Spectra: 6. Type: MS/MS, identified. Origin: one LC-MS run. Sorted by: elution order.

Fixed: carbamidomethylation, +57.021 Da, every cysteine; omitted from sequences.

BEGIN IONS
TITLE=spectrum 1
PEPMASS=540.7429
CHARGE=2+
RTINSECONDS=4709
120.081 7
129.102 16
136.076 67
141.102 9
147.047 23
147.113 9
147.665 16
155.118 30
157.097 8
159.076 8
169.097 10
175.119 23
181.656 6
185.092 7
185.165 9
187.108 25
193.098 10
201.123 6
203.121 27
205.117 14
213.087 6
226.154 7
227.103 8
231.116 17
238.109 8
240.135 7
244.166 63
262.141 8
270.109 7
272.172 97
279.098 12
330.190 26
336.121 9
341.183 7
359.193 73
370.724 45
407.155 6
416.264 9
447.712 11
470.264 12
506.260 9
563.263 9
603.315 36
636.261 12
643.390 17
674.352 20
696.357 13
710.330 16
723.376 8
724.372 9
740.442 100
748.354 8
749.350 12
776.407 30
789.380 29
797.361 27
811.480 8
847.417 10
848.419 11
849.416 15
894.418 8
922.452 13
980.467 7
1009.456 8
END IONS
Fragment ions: 175.119 -> y1, 563.263 -> y5, 710.330 -> y6, 797.361 -> y7, 894.418 -> y8, 447.712 -> y8²⁺, 159.076 -> a2, 120.081 -> imm. F
Possible sequences:
  DAPSFEAMGR (good, 90%)
Species: Mycobacterium tuberculosis
Probable second peptide in the scan: AGYDAPFPDK/2 at m/z 540.75, with 147.113 -> y1, 262.141 -> y2, 359.193 -> y3, 407.155 -> b4, 506.260 -> y4, 603.315 -> y5, 674.352 -> y6, 789.380 -> y7

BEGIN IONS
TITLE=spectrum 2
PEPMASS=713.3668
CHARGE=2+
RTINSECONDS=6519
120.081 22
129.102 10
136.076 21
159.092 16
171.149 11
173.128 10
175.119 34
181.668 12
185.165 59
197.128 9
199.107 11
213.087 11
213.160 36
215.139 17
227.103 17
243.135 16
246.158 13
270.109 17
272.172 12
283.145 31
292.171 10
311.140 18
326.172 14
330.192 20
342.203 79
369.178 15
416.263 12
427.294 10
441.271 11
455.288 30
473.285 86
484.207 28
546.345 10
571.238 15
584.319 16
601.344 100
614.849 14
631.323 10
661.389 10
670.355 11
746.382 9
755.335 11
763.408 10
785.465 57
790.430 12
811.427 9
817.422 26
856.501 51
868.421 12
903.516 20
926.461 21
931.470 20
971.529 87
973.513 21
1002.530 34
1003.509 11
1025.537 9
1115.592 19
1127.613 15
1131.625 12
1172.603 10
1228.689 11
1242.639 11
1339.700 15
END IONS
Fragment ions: 175.119 -> y1, 272.172 -> y2, 631.323 -> y5, 817.422 -> y7, 931.470 -> y8, 1115.592 -> y10, 311.140 -> b2, 283.145 -> a2, 120.081 -> imm. F, 136.076 -> imm. Y
Possible sequences:
  FYLANSVEMVPR (good, 90%)
Species: Mycobacterium tuberculosis
Probable second peptide in the scan: VIEIVGTSPDGVDAAIQGGLAR/3 at m/z 713.39, with 213.160 -> b2, 246.158 -> y2, 342.203 -> b3, 416.263 -> y4, 455.288 -> b4, 473.285 -> y5, 601.344 -> y6, 785.465 -> y8, 856.501 -> y9, 971.529 -> y10, 1127.613 -> y12, 1242.639 -> y13, 1339.700 -> y14

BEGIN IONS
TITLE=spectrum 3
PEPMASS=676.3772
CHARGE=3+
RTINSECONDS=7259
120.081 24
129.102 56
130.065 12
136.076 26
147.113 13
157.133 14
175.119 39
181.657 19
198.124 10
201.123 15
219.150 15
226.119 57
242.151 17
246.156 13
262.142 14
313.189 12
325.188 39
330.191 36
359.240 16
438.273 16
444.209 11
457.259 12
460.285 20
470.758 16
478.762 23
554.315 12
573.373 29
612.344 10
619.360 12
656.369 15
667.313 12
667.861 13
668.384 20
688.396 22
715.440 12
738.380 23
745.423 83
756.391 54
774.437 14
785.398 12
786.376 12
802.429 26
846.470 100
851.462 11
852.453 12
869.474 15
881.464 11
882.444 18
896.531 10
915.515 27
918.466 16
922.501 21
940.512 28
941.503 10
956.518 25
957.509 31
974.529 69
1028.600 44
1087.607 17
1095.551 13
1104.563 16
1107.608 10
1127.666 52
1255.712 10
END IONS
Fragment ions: 175.119 -> y1, 359.240 -> y3, 460.285 -> y4, 573.373 -> y5, 688.396 -> y6, 745.423 -> y7, 846.470 -> y8, 974.529 -> y9, 1087.607 -> y10, 313.189 -> b3, 756.391 -> b7, 869.474 -> b8, 940.512 -> b9, 956.518 -> y9-H2O, 957.509 -> y9-NH3, 478.762 -> y9-H2O²⁺, 738.380 -> b7-H2O, 851.462 -> b8-H2O, 852.453 -> b8-NH3, 922.501 -> b9-H2O, 201.123 -> internal-SL, 242.151 -> internal-IQ, 444.209 -> internal-QSLD
Possible sequences:
  QAIQSLDIAIQTGDLTALR (firm, 98%)
Species: Mycobacterium tuberculosis

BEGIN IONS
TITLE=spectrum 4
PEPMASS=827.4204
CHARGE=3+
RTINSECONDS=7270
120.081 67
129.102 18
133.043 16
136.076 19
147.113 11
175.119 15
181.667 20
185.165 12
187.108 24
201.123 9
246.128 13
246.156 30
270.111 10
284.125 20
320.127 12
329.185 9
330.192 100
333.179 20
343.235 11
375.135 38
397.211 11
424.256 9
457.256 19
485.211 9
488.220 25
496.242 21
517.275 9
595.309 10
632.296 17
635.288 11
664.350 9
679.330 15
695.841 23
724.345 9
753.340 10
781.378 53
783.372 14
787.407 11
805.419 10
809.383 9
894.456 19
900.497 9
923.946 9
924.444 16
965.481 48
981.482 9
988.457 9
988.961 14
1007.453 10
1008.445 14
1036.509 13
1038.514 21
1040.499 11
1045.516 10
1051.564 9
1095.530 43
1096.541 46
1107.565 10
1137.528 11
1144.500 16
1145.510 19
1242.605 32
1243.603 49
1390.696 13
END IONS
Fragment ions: 175.119 -> y1, 246.156 -> y2, 632.296 -> y6, 965.481 -> y9, 1036.509 -> y10, 1107.565 -> y11, 1390.696 -> y14, 695.841 -> y14²⁺, 753.340 -> y15²⁺, 424.256 -> b5-H2O, 136.076 -> imm. Y
Possible sequences:
  LGLGTVAVYTDPDAAAPHVAEADAR (good, 90%)
Species: Mycobacterium tuberculosis
Probable second peptide in the scan: DVCIFSQDATVFGGSLGEVYGEK/3 at m/z 826.72, with 147.113 -> y1, 333.179 -> y3, 375.135 -> b3, 488.220 -> b4, 496.242 -> y4, 595.309 -> y5, 635.288 -> b5, 781.378 -> y7, 894.456 -> y8, 1038.514 -> y10, 1095.530 -> y11, 1242.605 -> y12

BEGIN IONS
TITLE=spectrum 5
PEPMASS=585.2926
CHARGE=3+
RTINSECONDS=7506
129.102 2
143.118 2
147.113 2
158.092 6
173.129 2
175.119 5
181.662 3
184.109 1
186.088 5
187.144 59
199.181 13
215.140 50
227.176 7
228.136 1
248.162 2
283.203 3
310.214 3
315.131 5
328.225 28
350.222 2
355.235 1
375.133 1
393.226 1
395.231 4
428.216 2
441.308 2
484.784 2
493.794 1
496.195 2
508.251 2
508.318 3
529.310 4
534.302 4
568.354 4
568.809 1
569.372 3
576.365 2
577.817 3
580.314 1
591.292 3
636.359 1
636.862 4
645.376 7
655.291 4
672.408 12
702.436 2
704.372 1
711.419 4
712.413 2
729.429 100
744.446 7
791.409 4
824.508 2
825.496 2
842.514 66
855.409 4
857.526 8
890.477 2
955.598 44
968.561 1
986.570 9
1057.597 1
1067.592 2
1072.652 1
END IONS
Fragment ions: 175.119 -> y1, 393.226 -> y3, 508.251 -> y4, 655.291 -> y5, 855.409 -> y7, 227.176 -> b2, 355.235 -> b3, 158.092 -> y1-NH3, 591.292 -> y5-CH4SO, 704.372 -> y6-CH4SO, 791.409 -> y7-CH4SO, 890.477 -> y8-CH4SO, 199.181 -> a2
Possible sequences:
  LLQMGDAAVSLM(ox)DAFR (good, 90%)
Species: Mycobacterium tuberculosis
Probable second peptide in the scan: TLLLGSPSLLR/2 at m/z 585.37, with 215.140 -> b2, 328.225 -> b3, 441.308 -> b4, 672.408 -> y6, 729.429 -> y7, 842.514 -> y8, 955.598 -> y9

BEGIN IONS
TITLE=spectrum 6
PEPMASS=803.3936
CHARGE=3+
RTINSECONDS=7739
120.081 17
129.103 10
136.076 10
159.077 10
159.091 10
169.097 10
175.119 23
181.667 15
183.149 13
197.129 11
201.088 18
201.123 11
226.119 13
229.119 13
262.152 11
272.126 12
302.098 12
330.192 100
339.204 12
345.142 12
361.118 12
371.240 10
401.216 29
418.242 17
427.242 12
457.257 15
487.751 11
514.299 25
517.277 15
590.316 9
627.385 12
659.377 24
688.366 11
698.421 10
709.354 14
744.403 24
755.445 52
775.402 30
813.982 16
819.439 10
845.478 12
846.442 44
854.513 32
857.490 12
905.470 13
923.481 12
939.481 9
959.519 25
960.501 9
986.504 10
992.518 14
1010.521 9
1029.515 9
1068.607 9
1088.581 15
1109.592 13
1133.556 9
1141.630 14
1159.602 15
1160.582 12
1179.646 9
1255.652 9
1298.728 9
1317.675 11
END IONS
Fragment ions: 175.119 -> y1, 262.152 -> y2, 418.242 -> y4, 775.402 -> y7, 846.442 -> y8, 959.519 -> y9, 1159.602 -> y11, 1317.675 -> y13, 201.088 -> b2, 272.126 -> b3, 401.216 -> y4-NH3, 514.299 -> y5-NH3, 986.504 -> y19-H2O²⁺, 120.081 -> imm. F
Possible sequences:
  AEAFTTPELMSAAEIADELGVSR (good, 90%)
Species: Mycobacterium tuberculosis

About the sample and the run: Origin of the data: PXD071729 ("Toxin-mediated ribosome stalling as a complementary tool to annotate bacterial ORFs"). organism=Mycobacterium tuberculosis H37Rv. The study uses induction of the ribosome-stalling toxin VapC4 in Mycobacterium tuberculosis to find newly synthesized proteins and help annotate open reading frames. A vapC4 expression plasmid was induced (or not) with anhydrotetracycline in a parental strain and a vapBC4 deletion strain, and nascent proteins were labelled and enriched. Enzyme used for proteolysis: trypsin. The instrument in this experiment was Orbitrap Eclipse.